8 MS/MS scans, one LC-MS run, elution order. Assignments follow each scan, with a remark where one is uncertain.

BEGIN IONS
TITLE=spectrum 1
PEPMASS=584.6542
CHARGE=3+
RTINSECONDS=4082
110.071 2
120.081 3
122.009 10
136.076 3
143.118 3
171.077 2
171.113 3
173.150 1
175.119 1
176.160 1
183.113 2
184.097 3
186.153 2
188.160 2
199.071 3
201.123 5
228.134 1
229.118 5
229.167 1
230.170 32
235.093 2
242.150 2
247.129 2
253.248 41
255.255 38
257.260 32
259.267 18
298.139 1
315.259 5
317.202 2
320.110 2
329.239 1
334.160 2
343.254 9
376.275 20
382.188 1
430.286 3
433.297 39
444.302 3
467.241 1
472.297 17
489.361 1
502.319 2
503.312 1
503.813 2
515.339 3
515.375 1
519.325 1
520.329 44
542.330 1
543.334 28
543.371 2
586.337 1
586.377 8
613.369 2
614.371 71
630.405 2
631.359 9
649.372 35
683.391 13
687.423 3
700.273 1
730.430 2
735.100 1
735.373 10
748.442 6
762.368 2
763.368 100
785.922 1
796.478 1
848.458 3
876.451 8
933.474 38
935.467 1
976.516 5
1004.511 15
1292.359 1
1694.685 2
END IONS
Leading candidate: [+229.1629]-LEAAC[+45.9877]IGAVESGK[+229.1629] (90%)
Neutral mass: 1750.941 Da
Matched peaks: 376.275 is y1+ +K[+229.1629] | 433.297 is y2+ +G | 520.329 is y3+ +S | 649.372 is y4+ +E | 748.442 is y5+ +V | 343.254 is b1+ +[+229.1629]-L | 472.297 is b2+ +E | 543.334 is b3+ +A | 614.371 is b4+ +A | 763.368 is b5+ +C[+45.9877] | 876.451 is b6+ +I | 933.474 is b7+ +G | 1004.511 is b8+ +A | 502.319 is y3-H2O+ | 631.359 is y4-H2O+ | 730.430 is y5-H2O+ | 315.259 is a1+ | 444.302 is a2+ | 515.339 is a3+ | 586.377 is a4+ | 735.373 is a5+ | 848.458 is a6+ | 976.516 is a8+ | 143.118 is int IG-CO | 171.113 is int IG | 201.123 is int VE-CO | 228.134 is int GAV | 229.118 is int VE | 242.150 is int IGA | 320.110 is int C[+45.9877]IG | 230.170 is tag ion

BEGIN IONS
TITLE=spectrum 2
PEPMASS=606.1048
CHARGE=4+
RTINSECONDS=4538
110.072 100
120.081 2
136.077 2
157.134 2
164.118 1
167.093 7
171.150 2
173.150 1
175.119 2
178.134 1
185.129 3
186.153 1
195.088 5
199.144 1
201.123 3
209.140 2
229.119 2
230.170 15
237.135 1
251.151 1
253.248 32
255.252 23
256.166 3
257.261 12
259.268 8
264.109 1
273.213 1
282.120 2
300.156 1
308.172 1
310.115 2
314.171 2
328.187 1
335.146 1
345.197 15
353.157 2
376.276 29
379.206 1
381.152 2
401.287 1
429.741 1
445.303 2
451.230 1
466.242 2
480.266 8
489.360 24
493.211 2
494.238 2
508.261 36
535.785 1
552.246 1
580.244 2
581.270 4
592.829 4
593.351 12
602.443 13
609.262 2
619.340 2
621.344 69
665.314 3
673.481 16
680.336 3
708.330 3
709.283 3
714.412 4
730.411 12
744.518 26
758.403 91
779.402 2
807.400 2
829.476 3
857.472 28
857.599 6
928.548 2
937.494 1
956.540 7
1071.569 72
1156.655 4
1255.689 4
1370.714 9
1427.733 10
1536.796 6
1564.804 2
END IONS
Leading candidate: [+229.1629]-DYIHVVDLADGHIAALLK[+229.1629] (99%)
Mass error: +2.8 ppm; Bonds covered: 17 of 17; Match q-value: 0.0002; Neutral mass: 2420.390 Da; Order not fixed by the main ion series: none
Matched peaks: 376.276 is y1+ +K[+229.1629] | 489.360 is y2+ +L | 602.443 is y3+ +L | 673.481 is y4+ +A | 744.518 is y5+ +A | 857.599 is y6+ +I | 345.197 is b1+ +[+229.1629]-D | 508.261 is b2+ +Y | 621.344 is b3+ +I | 758.403 is b4+ +H | 857.472 is b5+ +V | 956.540 is b6+ +V | 1071.569 is b7+ +D | 592.829 is b8++ +L | 1255.689 is b9+ +A | 1370.714 is b10+ +D | 1427.733 is b11+ +G | 1564.804 is b12+ +H | 619.340 is b9-H2O++ | 480.266 is a2+ | 593.351 is a3+ | 730.411 is a4+ | 829.476 is a5+ | 928.548 is a6+ | 1536.796 is a12+ | 157.134 is int LA-CO | 167.093 is int GH-CO | 171.150 is int VV-CO | 185.129 is int LA | 195.088 is int GH | 199.144 is int VV | 201.123 is int DL-CO | 209.140 is int HV-CO | 229.119 is int DL | 237.135 is int HV | 251.151 is int IH | 256.166 is int IAA | 300.156 is int DLA | 308.172 is int GHI | 310.115 is int DGH | 314.171 is int VVD | 328.187 is int VDL | 379.206 is int GHIA | 381.152 is int ADGH | 451.230 is int HVVD | 110.072 is H immonium | 136.077 is Y immonium | 230.170 is tag ion

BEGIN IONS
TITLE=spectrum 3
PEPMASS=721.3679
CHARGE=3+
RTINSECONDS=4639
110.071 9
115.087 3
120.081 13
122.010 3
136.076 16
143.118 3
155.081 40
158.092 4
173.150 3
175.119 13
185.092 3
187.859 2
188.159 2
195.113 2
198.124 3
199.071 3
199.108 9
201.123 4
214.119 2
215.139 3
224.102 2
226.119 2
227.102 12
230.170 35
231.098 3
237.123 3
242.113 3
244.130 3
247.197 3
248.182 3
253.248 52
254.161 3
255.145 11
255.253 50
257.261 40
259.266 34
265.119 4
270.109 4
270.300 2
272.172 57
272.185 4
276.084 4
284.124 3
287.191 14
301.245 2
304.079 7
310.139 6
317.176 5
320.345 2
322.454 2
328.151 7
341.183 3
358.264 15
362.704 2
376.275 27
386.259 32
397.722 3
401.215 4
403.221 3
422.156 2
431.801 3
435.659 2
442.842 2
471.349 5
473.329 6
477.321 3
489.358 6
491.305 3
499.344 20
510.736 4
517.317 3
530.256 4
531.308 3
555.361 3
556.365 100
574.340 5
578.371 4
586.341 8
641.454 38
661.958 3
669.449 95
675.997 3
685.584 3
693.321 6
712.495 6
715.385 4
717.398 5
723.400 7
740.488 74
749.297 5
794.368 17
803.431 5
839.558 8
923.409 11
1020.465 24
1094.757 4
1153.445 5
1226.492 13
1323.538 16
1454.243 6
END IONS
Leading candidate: [+229.1629]-GVLGLAVPGC[+45.9877]PETYEEPR (90%)
Neutral mass: 2161.082 Da
Matched peaks: 175.119 is y1+ +R | 272.172 is y2+ +P | 401.215 is y3+ +E | 530.256 is y4+ +E | 693.321 is y5+ +Y | 794.368 is y6+ +T | 923.409 is y7+ +E | 1020.465 is y8+ +P | 510.736 is y8++ | 1226.492 is y10+ +GC[+45.9877] | 1323.538 is y11+ +P | 287.191 is b1+ +[+229.1629]-G | 386.259 is b2+ +V | 499.344 is b3+ +L | 556.365 is b4+ +G | 669.449 is b5+ +L | 740.488 is b6+ +A | 839.558 is b7+ +V | 158.092 is y1-NH3+ | 254.161 is y2-H2O+ | 255.145 is y2-NH3+ | 358.264 is a2+ | 471.349 is a3+ | 641.454 is a5+ | 712.495 is a6+ | 155.081 is int PG | 199.108 is int PE-CO | 227.102 is int PE | 231.098 is int ET | 237.123 is int TY-CO | 265.119 is int TY | 304.079 is int PGC[+45.9877] | 310.139 is int PET-H2O | 328.151 is int PET | 422.156 is int YEE | 749.297 is int PETYEE | 136.076 is Y immonium | 230.170 is tag ion

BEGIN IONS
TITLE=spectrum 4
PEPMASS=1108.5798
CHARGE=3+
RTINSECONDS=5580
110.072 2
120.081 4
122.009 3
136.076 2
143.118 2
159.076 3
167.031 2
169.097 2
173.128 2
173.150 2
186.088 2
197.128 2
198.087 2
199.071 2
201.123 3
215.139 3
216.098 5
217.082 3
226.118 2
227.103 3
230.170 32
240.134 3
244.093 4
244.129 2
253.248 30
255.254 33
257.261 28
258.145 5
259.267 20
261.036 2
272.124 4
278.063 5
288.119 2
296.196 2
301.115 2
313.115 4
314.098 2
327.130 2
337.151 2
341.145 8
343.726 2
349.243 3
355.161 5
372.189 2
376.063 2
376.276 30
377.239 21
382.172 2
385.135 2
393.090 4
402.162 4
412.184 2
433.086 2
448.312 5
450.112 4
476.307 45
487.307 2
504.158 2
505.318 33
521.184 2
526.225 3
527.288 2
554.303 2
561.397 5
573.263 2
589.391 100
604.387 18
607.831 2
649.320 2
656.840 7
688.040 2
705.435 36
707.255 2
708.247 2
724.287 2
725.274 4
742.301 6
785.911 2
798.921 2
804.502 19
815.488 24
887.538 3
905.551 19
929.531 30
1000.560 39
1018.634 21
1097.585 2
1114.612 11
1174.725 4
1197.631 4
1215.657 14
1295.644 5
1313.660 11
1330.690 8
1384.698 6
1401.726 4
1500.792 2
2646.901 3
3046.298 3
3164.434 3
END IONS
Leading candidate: [+229.1629]-FVLPENANTDAVSAVC[+45.9877]QDGVLTVTVEK[+229.1629] (90%)
Neutral mass: 3322.718 Da
Matched peaks: 376.276 is y1+ +K[+229.1629] | 505.318 is y2+ +E | 604.387 is y3+ +V | 705.435 is y4+ +T | 804.502 is y5+ +V | 905.551 is y6+ +T | 1018.634 is y7+ +L | 1174.725 is y9+ +GV | 377.239 is b1+ +[+229.1629]-F | 476.307 is b2+ +V | 589.391 is b3+ +L | 815.488 is b5+ +PE | 929.531 is b6+ +N | 1000.560 is b7+ +A | 1114.612 is b8+ +N | 1215.657 is b9+ +T | 1330.690 is b10+ +D | 1401.726 is b11+ +A | 1500.792 is b12+ +V | 487.307 is y2-H2O+ | 887.538 is y6-H2O+ | 1097.585 is b8-NH3+ | 1313.660 is b10-NH3+ | 1384.698 is b11-NH3+ | 349.243 is a1+ | 448.312 is a2+ | 561.397 is a3+ | 159.076 is int SA | 173.128 is int TV-CO | 186.088 is int NA | 197.128 is int LT-H2O | 198.087 is int NT-H2O | 199.071 is int TD-H2O | 201.123 is int TV | 215.139 is int LT | 216.098 is int NT | 217.082 is int TD | 227.103 is int PE | 240.134 is int AVS-H2O | 244.093 is int EN | 258.145 is int AVS | 272.124 is int DGV | 278.063 is int C[+45.9877]Q | 288.119 is int TDA | 301.115 is int QDG | 341.145 is int PEN | 393.090 is int C[+45.9877]QD | 402.162 is int ANTD | 412.184 is int PENA | 450.112 is int C[+45.9877]QDG | 526.225 is int PENAN | 120.081 is F immonium | 230.170 is tag ion

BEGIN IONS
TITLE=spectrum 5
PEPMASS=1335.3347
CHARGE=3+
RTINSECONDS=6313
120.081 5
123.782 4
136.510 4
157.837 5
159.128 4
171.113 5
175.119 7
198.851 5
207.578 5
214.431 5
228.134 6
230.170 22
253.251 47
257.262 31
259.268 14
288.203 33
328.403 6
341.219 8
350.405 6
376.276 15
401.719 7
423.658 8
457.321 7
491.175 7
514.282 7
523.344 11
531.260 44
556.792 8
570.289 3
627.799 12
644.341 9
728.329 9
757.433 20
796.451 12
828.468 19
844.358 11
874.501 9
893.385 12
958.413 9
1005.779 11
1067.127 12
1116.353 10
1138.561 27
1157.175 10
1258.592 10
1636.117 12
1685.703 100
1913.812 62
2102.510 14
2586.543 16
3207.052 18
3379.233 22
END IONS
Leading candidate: [+229.1629]-AC[+45.9877]K[+229.1629]ESDDSDDDVEVILGGIASLNDELSWFK[+229.1629] (60%)
Neutral mass: 4002.982 Da
Matched peaks: 376.276 is y1+ +K[+229.1629] | 523.344 is y2+ +F | 796.451 is y4+ +SW | 1138.561 is b6+ | 728.329 is b9++ +DSD | 1685.703 is b11+ +DD | 1913.812 is b13+ +VE | 228.134 is int LGG | 341.219 is int ILGG | 120.081 is F immonium | 230.170 is tag ion

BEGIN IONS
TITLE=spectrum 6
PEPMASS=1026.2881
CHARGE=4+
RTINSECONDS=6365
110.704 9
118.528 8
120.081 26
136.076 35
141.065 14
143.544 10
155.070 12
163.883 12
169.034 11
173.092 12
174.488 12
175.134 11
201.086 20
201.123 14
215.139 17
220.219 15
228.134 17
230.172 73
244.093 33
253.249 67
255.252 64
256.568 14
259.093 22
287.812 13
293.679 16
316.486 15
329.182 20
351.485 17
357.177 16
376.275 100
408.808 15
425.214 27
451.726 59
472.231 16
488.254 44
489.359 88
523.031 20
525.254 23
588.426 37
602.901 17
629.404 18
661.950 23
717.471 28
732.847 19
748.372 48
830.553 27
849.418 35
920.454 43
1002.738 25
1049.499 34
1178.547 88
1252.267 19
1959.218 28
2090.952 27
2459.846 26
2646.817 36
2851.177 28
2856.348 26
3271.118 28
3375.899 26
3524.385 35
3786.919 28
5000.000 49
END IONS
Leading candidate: [+229.1629]-EEPYTAEEIENITGENLTSFLNINASYLEVIK[+229.1629] (90%)
Mass error: +3.5 ppm; Bonds covered: 11 of 31; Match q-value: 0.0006; Neutral mass: 4101.123 Da; Order not fixed by the main ion series: E1-E2, P3-Y4, I9-Y27
Matched peaks: 376.275 is y1+ +K[+229.1629] | 489.359 is y2+ +I | 588.426 is y3+ +V | 717.471 is y4+ +E | 830.553 is y5+ +L | 488.254 is b2+ +[+229.1629]-EE | 748.372 is b4+ +PY | 849.418 is b5+ +T | 920.454 is b6+ +A | 1049.499 is b7+ +E | 1178.547 is b8+ +E | 329.182 is int NIT | 357.177 is int IEN | 120.081 is F immonium | 136.076 is Y immonium | 230.172 is tag ion

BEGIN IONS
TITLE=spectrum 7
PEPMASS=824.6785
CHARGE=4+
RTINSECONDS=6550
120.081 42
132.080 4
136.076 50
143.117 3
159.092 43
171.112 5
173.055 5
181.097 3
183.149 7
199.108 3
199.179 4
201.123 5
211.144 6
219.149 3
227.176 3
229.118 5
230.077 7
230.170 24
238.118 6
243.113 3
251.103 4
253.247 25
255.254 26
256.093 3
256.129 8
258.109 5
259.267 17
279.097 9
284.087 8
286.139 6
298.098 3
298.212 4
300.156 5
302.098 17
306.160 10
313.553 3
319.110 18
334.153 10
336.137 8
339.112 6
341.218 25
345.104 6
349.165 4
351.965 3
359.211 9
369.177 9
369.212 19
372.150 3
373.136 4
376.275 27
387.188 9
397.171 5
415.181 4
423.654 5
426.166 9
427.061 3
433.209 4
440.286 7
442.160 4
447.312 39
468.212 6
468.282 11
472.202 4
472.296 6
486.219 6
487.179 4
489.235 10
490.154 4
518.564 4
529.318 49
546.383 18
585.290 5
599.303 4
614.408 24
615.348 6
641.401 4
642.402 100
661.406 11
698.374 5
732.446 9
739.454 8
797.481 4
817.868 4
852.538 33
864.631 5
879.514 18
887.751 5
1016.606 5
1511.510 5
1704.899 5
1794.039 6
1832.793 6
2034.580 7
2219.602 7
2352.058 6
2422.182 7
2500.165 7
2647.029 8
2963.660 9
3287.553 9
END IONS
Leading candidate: [+229.1629]-ELGLPLYDGGDAADLFYDYVFADVAK[+229.1629] (90%)
Mass error: +3.2 ppm; Bonds covered: 12 of 25; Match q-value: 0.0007; Neutral mass: 3294.685 Da; Order not fixed by the main ion series: Y7-V20
Matched peaks: 376.275 is y1+ +K[+229.1629] | 447.312 is y2+ +A | 546.383 is y3+ +V | 661.406 is y4+ +D | 732.446 is y5+ +A | 879.514 is y6+ +F | 359.211 is b1+ +[+229.1629]-E | 472.296 is b2+ +L | 529.318 is b3+ +G | 642.402 is b4+ +L | 739.454 is b5+ +P | 852.538 is b6+ +L | 614.408 is a4+ | 230.077 is int DGG | 258.109 is int DAA | 286.139 is int ADV | 300.156 is int ADL | 345.104 is int DGGD | 373.136 is int DAAD | 426.166 is int FYD | 433.209 is int VFAD | 442.160 is int YDY | 489.235 is int PLYD | 120.081 is F immonium | 136.076 is Y immonium | 230.170 is tag ion

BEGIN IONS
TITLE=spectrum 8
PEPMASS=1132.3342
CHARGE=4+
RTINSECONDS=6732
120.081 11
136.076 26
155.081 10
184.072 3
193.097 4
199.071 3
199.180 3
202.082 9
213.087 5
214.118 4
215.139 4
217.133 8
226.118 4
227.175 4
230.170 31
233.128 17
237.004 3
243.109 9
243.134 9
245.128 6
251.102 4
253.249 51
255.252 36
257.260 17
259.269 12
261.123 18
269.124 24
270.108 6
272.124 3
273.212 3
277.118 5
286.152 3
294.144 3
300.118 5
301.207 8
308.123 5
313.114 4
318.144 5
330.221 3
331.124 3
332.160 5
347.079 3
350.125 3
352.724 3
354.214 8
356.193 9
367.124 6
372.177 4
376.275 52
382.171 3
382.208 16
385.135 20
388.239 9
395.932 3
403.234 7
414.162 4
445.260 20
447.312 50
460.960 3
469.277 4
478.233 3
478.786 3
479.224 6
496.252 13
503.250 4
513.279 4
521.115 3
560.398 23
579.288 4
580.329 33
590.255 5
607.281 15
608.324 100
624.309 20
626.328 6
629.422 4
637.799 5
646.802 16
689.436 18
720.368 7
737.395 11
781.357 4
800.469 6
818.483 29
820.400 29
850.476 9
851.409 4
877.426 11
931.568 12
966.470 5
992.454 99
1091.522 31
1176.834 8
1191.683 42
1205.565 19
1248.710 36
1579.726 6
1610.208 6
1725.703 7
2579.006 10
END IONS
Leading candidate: [+229.1629]-ASGYPDGDVNSETGYSPFPGNINQLILELGPYIEELAK[+229.1629] (90%)
Mass error: +2.9 ppm; Bonds covered: 17 of 37; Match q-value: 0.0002; Neutral mass: 4525.308 Da; Order not fixed by the main ion series: P5-D6, S11-L29, P31-Y32
Matched peaks: 376.275 is y1+ +K[+229.1629] | 447.312 is y2+ +A | 560.398 is y3+ +L | 689.436 is y4+ +E | 818.483 is y5+ +E | 931.568 is y6+ +I | 1191.683 is y8+ +PY | 1248.710 is y9+ +G | 301.207 is b1+ +[+229.1629]-A | 388.239 is b2+ +S | 445.260 is b3+ +G | 608.324 is b4+ +Y | 820.400 is b6+ +PD | 877.426 is b7+ +G | 992.454 is b8+ +D | 1091.522 is b9+ +V | 1205.565 is b10+ +N | 800.469 is y5-H2O+ | 273.212 is a1+ | 580.329 is a4+ | 155.081 is int PG | 184.072 is int NS-H2O | 199.180 is int LI-CO | 202.082 is int NS | 213.087 is int PD | 214.118 is int VN | 215.139 is int LE-CO | 217.133 is int PF-CO | 227.175 is int LI | 233.128 is int YP-CO | 243.109 is int NQ | 243.134 is int LE | 245.128 is int PF | 251.102 is int YS | 261.123 is int YP | 269.124 is int PGN | 270.108 is int PDG | 272.124 is int GDV | 308.123 is int SGY | 313.114 is int NSE-H2O | 318.144 is int GYP | 331.124 is int NSE | 332.160 is int SPF | 356.193 is int INQ | 372.177 is int IEE | 382.208 is int PGNI | 385.135 is int PDGD | 469.277 is int INQL | 496.252 is int PGNIN | 503.250 is int PYIE | 624.309 is int PGNINQ | 626.328 is int PFPGNI | 120.081 is F immonium | 136.076 is Y immonium | 230.170 is tag ion

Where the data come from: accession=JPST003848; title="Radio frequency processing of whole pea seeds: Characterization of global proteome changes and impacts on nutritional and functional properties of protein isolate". Taxon: Lathyrus oleraceus subsp. oleraceus. The sample: material: seed protein isolate. Digestion: trypsin. Instrument of acquisition: Q Exactive.